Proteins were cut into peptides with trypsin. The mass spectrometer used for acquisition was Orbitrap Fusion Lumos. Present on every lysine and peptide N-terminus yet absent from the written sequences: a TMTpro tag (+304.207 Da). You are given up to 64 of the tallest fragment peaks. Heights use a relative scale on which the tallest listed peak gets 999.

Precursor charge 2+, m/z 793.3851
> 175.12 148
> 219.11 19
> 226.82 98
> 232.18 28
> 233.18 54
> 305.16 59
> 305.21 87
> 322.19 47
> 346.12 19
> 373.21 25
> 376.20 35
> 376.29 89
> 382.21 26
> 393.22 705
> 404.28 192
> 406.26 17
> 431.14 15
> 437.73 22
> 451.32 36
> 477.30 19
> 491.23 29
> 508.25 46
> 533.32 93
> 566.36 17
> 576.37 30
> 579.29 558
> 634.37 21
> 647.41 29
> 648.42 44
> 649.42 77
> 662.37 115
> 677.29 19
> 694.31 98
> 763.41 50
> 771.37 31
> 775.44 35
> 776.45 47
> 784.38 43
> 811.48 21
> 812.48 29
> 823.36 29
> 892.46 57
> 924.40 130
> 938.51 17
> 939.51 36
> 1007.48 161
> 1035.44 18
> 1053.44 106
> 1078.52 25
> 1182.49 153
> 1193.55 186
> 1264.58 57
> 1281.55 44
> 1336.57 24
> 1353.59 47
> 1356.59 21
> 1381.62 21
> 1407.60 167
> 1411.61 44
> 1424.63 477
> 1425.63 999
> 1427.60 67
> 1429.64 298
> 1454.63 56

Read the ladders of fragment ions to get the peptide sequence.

With a charge of 2+, the precursor at m/z 793.3851 amounts to 1584.756 Da as a neutral molecule.

We read the y series from the C-terminus, starting from water plus a proton (19.018):
y1 175.12: +156.10 = R
y2 322.19: +147.07 = F
y3 393.22: +71.03 = A
y4 508.25: +115.03 = D
y5 579.29: +71.04 = A
y6 694.31: +115.02 = D
y7 823.36: +129.05 = E
y8 924.40: +101.04 = T
y9 1053.44: +129.04 = E
y10 1182.49: +129.05 = E
Mass difference, last y ion to MH+: 403.27 = V with the terminal +304.21

Series: b; read from: N-terminus; start: a proton (1.007):
b1 404.28: +403.27 = V with the terminal +304.21
b2 533.32: +129.04 = E
b3 662.37: +129.05 = E
b4 763.41: +101.04 = T
b5 892.46: +129.05 = E
b6 1007.48: +115.02 = D
b7 1078.52: +71.04 = A
b8 1193.55: +115.03 = D
b9 1264.58: +71.03 = A
From the final b ion to the whole peptide (MH+ minus water): 303.17 = tentatively F + R, order unknown

matched_peptide = VEETEDADAFR; calculated_mass = 1584.759 Da.

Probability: 99%
Explained peaks: 393.22: y3 | 579.29: y5 | 404.28: b1 | 1193.55: b8 | 1007.48: b6 | 1182.49: y10 | 175.12: y1 | 924.40: y8 | 662.37: b3 | 1053.44: y9 | 694.31: y6 | 533.32: b2 | 376.29: a1 | 305.21: cleaved tag | 305.16: y2-NH3 | 1264.58: b9 | 892.46: b5 | 763.41: b4 | 322.19: y2 | 508.25: y4 | 784.38: precursor-H2O++ | 376.20: y3-NH3 | 823.36: y7 | 491.23: y4-NH3 | 1078.52: b7 | 634.37: a3 | 677.29: y6-NH3 | 346.12: int. TED | 219.11: int. AF | 1035.44: y9-H2O | 431.14: int. EDAD